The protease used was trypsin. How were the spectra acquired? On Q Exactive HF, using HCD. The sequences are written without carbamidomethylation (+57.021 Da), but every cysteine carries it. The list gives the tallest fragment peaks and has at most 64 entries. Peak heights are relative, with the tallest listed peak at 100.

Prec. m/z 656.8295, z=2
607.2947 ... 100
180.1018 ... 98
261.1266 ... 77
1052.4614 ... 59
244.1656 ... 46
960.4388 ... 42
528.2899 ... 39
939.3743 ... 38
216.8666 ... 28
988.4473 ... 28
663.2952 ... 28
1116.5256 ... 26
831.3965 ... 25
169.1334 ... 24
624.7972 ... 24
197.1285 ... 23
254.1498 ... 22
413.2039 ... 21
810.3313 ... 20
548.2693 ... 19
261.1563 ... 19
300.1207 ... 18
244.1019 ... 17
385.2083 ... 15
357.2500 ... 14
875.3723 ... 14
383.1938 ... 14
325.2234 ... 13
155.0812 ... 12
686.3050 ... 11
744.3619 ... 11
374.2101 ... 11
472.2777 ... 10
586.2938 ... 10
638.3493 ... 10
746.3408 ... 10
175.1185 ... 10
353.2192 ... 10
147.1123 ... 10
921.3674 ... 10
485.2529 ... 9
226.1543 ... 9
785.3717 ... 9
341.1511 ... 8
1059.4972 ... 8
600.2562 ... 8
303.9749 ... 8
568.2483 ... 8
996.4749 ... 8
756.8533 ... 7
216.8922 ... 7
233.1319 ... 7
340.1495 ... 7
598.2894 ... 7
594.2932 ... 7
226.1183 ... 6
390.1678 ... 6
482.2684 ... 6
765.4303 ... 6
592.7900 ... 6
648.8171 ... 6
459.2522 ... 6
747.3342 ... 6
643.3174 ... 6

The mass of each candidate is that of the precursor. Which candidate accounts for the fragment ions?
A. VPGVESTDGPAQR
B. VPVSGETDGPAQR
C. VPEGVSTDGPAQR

A

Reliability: very strong, 99%
Ions assigned:
169.1334	a2
175.1185	y1
197.1285	b2
226.1183	internal GPA
226.1543	a3
254.1498	b3
325.2234	a4
353.2192	b4
374.2101	y3
383.1938	internal PGVE
528.2899	y5
598.2894	y12-H2O(2+)
607.2947	y12(2+)
643.3174	y6
744.3619	y7
785.3717	b8
831.3965	y8
960.4388	y9
1059.4972	y10
1116.5256	y11
Looks chimeric with: LM[+15.9949]IEM[+15.9949]DGTENK [z=2] - y1 147.1123, b2 261.1266, y2 261.1563, y5 548.2693, y6 663.2952, y7 810.3313, y8 939.3743, y9 1052.4614